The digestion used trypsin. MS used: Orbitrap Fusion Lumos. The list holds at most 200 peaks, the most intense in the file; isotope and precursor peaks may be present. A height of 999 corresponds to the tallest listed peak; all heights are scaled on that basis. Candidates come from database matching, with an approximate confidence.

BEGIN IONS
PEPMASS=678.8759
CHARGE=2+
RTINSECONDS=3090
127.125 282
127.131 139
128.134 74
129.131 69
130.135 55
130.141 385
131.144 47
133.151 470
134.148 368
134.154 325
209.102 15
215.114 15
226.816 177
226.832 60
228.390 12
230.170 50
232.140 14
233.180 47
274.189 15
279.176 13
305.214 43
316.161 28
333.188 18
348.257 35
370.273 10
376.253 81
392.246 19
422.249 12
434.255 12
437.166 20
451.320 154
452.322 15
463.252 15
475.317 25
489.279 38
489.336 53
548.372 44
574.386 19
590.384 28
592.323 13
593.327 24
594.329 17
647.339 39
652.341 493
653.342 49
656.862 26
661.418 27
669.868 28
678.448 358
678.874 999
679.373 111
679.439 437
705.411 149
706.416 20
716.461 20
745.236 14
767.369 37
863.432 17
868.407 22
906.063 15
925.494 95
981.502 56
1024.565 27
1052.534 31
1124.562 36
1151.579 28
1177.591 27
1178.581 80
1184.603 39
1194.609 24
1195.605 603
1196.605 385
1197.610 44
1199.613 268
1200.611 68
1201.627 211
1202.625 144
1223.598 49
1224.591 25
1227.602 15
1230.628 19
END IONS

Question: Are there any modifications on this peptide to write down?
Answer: Yes. The peptide carries the following: a TMTpro tag on the N-terminus.

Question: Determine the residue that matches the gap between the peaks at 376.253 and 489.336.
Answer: Gap of 113.083 observed, consistent with residue mass 113.084 for leucine or isoleucine (L/I).

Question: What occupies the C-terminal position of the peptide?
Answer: R (arginine).

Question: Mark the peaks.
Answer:
ion	m/z
y_2	232.14
y_3	333.19
y_5	489.28
y_6	652.34
y_7	767.37
y_9	981.50
b_1	376.25
b_2	489.34
b_3	590.38
b_4	705.41
b_6	925.49
b_7	1024.57
y_2-NH3	215.11
y_3-NH3	316.16
a_1	348.26
precursor-H2O(2+)	669.87
precursor(2+)	678.87
TDYG internal	437.17
cleaved tag	305.21
reporter	127.13
reporter	127.13
reporter	128.13
reporter	129.13
reporter	130.14
reporter	130.14
reporter	131.14
reporter	133.15
reporter	134.15
reporter	134.15
y_6 isotope	653.34
precursor(2+) isotope	679.37
b_4 isotope	706.42

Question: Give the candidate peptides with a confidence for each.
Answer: {"(+304.21)-AITDYGVTGR": "99%"}

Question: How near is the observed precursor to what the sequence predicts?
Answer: Error in ppm: +0.2 (calculated m/z 678.8758).

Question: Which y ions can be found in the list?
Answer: y2, y3, y5, y6, y7 and y9.